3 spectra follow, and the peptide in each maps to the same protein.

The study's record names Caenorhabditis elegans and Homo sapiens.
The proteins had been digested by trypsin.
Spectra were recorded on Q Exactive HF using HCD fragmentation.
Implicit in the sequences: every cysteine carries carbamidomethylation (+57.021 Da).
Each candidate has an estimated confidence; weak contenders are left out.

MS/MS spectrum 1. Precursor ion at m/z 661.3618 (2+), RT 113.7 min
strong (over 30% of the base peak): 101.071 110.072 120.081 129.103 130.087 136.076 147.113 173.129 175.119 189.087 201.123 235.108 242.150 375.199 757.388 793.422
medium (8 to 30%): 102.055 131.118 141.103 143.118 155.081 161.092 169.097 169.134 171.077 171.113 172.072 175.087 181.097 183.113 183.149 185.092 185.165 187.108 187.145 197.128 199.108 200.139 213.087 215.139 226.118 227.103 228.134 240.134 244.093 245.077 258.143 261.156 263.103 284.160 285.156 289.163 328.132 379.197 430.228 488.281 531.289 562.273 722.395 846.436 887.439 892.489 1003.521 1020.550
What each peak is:
147.113 → y1 +K
261.156 → y2 +N
375.199 → y3 +N
488.281 → y4 +L
793.422 → y7 +ASF
892.489 → y8 +V
1020.550 → y9 +Q
189.087 → b2 +TS
430.228 → b4 +IQ
129.103 → y1-H2O
130.087 → y1-NH3
1003.521 → y9-NH3
171.077 → b2-H2O
284.160 → b3-H2O
161.092 → a2
240.134 → VAS-H2O internal
258.143 → VAS internal
101.071 → imm Q
120.081 → imm F
First choice: TSIQVASFLNNK
Certainty: 99%
Could also be: none

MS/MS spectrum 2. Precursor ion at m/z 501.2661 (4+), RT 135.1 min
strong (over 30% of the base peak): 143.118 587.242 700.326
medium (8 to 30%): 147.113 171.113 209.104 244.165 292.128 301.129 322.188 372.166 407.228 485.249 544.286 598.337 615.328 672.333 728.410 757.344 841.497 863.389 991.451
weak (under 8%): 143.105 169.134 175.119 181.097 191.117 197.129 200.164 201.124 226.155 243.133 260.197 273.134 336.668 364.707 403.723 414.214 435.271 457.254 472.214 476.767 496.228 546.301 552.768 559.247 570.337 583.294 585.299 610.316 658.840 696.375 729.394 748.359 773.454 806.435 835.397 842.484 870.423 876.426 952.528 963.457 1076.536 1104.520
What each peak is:
147.113 → y1 +K
244.165 → y2 +P
407.228 → y3 +Y
544.286 → y4 +H
615.328 → y5 +A
728.410 → y6 +L
364.707 → y6^2
841.497 → y7 +L
171.113 → b2 +GL
757.344 → b7
870.423 → b8 +I
226.155 → y2-H2O
952.528 → y8-NH3
476.767 → y8-NH3^2
143.118 → a2
322.188 → LAH internal
372.166 → AHY internal
435.271 → LLAH internal
472.214 → ERGE internal
485.249 → LAHY internal
First choice: GLDERGEIYQLLAHYPK
Certainty: 99%
Could also be: none

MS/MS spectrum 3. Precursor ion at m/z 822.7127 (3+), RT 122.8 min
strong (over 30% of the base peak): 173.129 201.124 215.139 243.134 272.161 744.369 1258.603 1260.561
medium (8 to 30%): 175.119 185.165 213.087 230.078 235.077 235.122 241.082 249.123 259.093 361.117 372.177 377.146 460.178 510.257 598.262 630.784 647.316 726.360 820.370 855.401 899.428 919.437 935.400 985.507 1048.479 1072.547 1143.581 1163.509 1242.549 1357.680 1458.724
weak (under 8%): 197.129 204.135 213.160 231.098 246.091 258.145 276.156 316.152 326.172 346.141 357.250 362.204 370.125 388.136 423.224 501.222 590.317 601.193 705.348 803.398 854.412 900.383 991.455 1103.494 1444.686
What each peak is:
276.156 → y2 +EK
423.224 → y3 +F
510.257 → y4 +S
647.316 → y5 +H
744.369 → y6 +P
985.507 → y8 +LQ
1072.547 → y9 +S
1143.581 → y10 +A
1258.603 → y11 +D
1357.680 → y12 +V
1458.724 → y13 +T
803.398 → y14^2 +F
243.134 → b2 +LE
372.177 → b3 +E
501.222 → b4 +E
258.145 → y2-H2O
726.360 → y6-H2O
854.412 → y7-H2O
855.401 → y7-NH3
1103.494 → y19-H2O^2
215.139 → a2
230.078 → ND internal
231.098 → EE-CO internal
241.082 → EE-H2O internal
246.091 → MN internal
249.123 → FT internal
259.093 → EE internal
316.152 → TVD internal
361.117 → MND internal
370.125 → EEE-H2O internal
377.146 → NDF internal
388.136 → EEE internal
598.262 → PHSFE internal
First choice: LEEEMNDFTVDASLQPHSFEK
Certainty: 99%
Could also be: none
Further peaks fit a co-eluting peptide: TVALPDIDDDLDASGK (2+, m/z 822.90): b2 201.124, y2 204.135, b3 272.161, y4 362.204, y6 590.317, y8 820.370, y9 935.400, y10 1048.479, y11 1163.509, y12 1260.561, y14 1444.686

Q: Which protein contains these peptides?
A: Transcription initiation factor TFIID subunit 5 (CELE_K09E9.3, A0A5E4LZ74, Caenorhabditis elegans).

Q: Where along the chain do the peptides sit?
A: GLDERGEIYQLLAHYPK (131-147), TSIQVASFLNNK (179-190), LEEEMNDFTVDASLQPHSFEK (225-245).

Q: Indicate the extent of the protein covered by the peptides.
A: Out of 450 residues, 50; that is 11%.